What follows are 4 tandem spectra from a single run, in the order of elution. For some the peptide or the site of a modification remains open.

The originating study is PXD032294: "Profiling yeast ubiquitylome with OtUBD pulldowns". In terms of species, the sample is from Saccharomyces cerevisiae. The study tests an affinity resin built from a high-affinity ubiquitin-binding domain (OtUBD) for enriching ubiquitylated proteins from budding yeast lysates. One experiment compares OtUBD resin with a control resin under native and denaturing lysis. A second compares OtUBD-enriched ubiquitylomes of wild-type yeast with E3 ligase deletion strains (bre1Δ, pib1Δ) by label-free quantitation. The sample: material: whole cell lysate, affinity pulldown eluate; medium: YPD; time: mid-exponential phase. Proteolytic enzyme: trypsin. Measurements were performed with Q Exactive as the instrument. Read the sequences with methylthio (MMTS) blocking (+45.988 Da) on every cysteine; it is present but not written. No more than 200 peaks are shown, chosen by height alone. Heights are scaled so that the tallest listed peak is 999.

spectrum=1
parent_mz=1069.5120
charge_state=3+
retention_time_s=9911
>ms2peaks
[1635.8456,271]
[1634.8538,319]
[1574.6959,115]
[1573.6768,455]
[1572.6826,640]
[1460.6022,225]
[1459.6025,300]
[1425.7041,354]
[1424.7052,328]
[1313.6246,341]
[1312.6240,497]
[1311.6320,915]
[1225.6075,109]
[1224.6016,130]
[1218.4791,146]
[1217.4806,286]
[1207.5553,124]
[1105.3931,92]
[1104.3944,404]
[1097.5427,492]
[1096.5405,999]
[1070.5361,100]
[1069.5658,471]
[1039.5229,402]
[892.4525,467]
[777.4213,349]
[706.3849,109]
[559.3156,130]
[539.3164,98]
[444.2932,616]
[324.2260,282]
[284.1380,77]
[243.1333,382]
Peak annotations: 444.29: y4, 559.32: y5, 706.38: y6, 777.42: y7, 892.45: y8, 1039.52: y9, 1096.54: y10, 1224.60: y11, 1311.63: y12, 1424.71: y13, 1634.85: y15, 243.13: b2, 1459.60: b12, 1572.68: b13, 324.23: internal-IPI, 539.32: internal-PILSQ, 1097.54: y10 M+1, 1225.61: y11 M+1, 1312.62: y12 M+1, 1313.62: y12 M+2, 1425.70: y13 M+1, 1460.60: b12 M+1, 1573.68: b13 M+1, 1635.85: y15 M+1
Putative peptide: LEIPEFM(+15.99)HDESDIPILSQGFDAFDGLVR [0.90]
Modified residues: oxidation on M7; Theoretical neutral mass: 3205.5278 Da; Protein match: Hsp90 co-chaperone HCH1 (HCH1, P53834); Position in protein: 98-125; Species: Saccharomyces cerevisiae

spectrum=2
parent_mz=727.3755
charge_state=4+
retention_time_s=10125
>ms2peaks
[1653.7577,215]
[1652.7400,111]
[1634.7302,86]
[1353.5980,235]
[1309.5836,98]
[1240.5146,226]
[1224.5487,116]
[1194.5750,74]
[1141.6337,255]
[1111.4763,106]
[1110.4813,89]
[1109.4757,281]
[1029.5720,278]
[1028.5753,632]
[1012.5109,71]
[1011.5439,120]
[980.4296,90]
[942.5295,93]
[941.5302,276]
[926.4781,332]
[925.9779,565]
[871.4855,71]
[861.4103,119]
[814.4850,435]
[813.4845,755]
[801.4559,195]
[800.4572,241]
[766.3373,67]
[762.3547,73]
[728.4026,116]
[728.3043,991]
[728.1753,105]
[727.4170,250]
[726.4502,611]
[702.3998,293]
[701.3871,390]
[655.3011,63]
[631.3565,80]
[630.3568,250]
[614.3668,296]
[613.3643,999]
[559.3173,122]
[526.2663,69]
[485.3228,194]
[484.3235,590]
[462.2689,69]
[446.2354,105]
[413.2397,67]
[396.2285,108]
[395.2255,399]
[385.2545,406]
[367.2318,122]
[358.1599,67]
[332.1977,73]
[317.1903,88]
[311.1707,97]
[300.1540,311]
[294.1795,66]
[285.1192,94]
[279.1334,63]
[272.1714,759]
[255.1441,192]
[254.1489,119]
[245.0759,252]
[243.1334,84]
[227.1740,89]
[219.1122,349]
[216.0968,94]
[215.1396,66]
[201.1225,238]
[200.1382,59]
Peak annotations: 272.17: y2, 385.25: y3, 484.32: y4, 613.36: y5, 813.48: y7, 941.53: y8, 1028.58: y9, 300.15: b3, 413.24: b4, 1194.58: b11, 655.30: b12^2+, 762.35: b14^2+, 1652.74: b15, 255.14: y2-17, 462.27: y8-18^2+, 1011.54: y9-17, 395.23: b4-18, 526.27: b5-18, 1634.73: b15-18, 201.12: internal-LS, 215.14: internal-EI-28, 216.10: internal-SQ, 227.17: internal-IL, 243.13: internal-EI, 245.08: internal-DE, 358.16: internal-DEI, 396.23: b4-18 M+1, 485.32: y4 M+1, 614.37: y5 M+1, 814.49: y7 M+1, 942.53: y8 M+1, 1029.57: y9 M+1
Putative peptide: EGILMAVDHLDDVDEILSQSLEVIPR [0.99]
Modified residues: none; Theoretical neutral mass: 2905.4743 Da; Protein match: Acetyl-CoA carboxylase (ACC1, Q00955); Position in protein: 1174-1199; Species: Saccharomyces cerevisiae

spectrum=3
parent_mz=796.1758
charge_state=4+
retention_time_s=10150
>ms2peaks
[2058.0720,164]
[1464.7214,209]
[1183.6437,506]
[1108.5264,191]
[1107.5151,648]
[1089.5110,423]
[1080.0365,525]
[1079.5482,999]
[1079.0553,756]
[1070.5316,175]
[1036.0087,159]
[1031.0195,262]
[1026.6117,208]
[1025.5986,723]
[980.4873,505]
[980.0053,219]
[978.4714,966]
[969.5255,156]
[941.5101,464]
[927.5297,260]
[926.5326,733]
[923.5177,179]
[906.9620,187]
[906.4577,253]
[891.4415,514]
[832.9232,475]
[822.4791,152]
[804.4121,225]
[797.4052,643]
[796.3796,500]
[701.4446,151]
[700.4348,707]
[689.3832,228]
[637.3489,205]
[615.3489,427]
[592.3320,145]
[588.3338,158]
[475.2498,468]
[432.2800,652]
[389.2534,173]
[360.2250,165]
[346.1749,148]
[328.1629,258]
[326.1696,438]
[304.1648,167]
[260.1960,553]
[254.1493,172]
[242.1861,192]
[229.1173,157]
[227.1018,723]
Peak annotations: 260.20: y2, 432.28: y4, 832.92: y15^2+, 906.46: y16^2+, 1079.06: y19^2+, 242.19: b2, 389.25: b3, 700.43: b6, 926.53: b8, 1025.60: b9, 1070.53: y19-17^2+, 326.17: internal-PEV, 328.16: internal-FPT-18, 346.17: internal-FPT, 637.35: internal-PTLPEV, 701.44: b6 M+1, 906.96: y16^2+ M+1, 927.53: b8 M+1, 1079.55: y19^2+ M+1
Putative peptide: LKFPTLPEVPTFFAEILTDRGDFDTAIK [0.90]
Modified residues: none; Theoretical neutral mass: 3180.6747 Da; Protein match: Protein TOM71 (TOM71, P38825); Position in protein: 474-501; Species: Saccharomyces cerevisiae

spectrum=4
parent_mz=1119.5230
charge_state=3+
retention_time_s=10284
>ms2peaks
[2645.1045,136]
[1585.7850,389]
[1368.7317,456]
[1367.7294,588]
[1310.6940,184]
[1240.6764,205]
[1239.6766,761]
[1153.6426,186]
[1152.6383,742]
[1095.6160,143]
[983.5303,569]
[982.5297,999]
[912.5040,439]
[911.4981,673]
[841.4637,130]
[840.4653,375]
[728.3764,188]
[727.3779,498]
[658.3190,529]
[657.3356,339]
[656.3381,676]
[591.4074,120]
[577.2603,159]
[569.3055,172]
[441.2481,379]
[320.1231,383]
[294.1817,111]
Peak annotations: 294.18: y2, 441.25: y3, 569.31: y4, 656.34: y5, 727.38: y6, 840.47: y7, 911.50: y8, 982.53: y9, 1095.62: y10, 1152.64: y11, 1239.68: y12, 1310.69: y13, 1367.73: y14, 1585.79: y16, 320.12: b3, 577.26: b6, 658.32: b7-18, 657.34: y5 M+1, 728.38: y6 M+1, 841.46: y7 M+1, 912.50: y8 M+1, 983.53: y9 M+1, 1153.64: y11 M+1, 1240.68: y12 M+1, 1368.73: y14 M+1
Putative peptide: GFDVGTVMSM(+15.99)LSGSGGGSQSMGASGLAALASQFFK [0.55] or GFDVGTVM(+15.99)SMLSGSGGGSQSMGASGLAALASQFFK [0.30]
Positional isomers that this scan does not fully resolve.
Protein match: [PIN+] prion protein RNQ1 (RNQ1, P25367); Position in protein: 113-147; Species: Saccharomyces cerevisiae